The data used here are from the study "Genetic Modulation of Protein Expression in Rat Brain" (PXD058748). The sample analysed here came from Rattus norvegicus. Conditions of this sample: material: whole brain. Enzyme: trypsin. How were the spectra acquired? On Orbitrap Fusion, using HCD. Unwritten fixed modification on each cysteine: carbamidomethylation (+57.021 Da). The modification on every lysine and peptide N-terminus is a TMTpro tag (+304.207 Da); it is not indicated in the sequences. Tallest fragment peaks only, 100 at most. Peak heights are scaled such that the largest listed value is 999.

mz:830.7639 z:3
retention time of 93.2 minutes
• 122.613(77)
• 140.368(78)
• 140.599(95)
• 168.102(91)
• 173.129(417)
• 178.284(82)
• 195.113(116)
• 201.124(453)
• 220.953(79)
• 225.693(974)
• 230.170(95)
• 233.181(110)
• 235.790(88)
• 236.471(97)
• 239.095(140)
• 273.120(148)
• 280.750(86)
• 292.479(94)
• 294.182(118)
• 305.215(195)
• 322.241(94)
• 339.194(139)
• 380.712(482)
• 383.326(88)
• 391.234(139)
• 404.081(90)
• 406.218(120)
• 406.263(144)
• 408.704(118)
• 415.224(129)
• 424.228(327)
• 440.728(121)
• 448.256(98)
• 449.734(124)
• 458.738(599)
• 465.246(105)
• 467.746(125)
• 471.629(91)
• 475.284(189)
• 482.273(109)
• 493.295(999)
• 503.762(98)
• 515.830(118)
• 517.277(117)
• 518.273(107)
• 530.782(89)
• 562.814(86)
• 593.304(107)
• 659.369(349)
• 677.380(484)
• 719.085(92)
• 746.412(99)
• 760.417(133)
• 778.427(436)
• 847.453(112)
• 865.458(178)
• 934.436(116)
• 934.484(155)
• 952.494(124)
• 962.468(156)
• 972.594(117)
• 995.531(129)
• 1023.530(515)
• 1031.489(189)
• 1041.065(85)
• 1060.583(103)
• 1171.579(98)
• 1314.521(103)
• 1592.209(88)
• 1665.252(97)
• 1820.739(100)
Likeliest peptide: TSPSTSSAVTPPPVGNQSGQSIS - high, 90%
Molecular formula: C98[13C]7H173N27[15N]2O40
Theoretical neutral mass: 2489.2570 Da
Explained intensity: 41%
Organism: Rattus norvegicus
Observed mass: 2489.270 Da
Assignments: 201.124 = y2-H2O, 273.120 = int QSG, 294.182 = int PPV, 305.215 = tag ion, 391.234 = int PPPV, 406.263 = b1, 448.256 = int PPPVG, 465.246 = int PPVGN, 475.284 = b2-H2O, 493.295 = b2, 593.304 = int PPVGNQ, 659.369 = b4-H2O, 677.380 = b4, 760.417 = b5-H2O, 778.427 = b5, 847.453 = b6-H2O, 865.458 = b6, 934.484 = b7-H2O, 952.494 = b7, 995.531 = a8, 1023.530 = b8